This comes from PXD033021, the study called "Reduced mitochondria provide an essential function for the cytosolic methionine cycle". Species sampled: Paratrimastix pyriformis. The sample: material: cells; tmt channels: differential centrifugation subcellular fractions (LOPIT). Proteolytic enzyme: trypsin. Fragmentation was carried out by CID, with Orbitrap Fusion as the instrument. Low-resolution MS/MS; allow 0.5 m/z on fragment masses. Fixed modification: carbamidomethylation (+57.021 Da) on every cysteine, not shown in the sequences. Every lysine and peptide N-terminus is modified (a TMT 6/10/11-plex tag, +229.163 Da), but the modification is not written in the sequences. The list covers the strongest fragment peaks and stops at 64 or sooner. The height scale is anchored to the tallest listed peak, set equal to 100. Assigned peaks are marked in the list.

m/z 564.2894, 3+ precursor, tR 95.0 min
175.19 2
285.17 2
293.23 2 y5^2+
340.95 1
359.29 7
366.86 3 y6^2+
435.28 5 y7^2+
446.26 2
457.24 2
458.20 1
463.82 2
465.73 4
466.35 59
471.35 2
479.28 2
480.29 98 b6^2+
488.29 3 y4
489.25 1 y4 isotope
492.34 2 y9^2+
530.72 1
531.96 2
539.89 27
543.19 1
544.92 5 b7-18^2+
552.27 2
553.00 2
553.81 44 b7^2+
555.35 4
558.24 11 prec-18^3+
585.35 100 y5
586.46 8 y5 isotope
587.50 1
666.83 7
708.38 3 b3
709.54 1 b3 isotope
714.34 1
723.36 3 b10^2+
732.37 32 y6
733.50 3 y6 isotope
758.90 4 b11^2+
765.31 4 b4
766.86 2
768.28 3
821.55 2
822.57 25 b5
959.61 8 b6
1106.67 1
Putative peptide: EWYGGHFPELAR, near certain, 99%
Molecular formula: C77[13C]4H112N19[15N]O20
Calculated mass: 1689.8466 Da
Cleavages seen: 8 of 11
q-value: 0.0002
Protein match: Nucleolar protein 56 (PAPYR_10545, A0ABQ8UBD6)
Protein positions: 1006-1017
Protein's organism: Paratrimastix pyriformis
Neutral mass: 1689.846 Da
Residues the ladder does not order: E1-Y3, E9-L10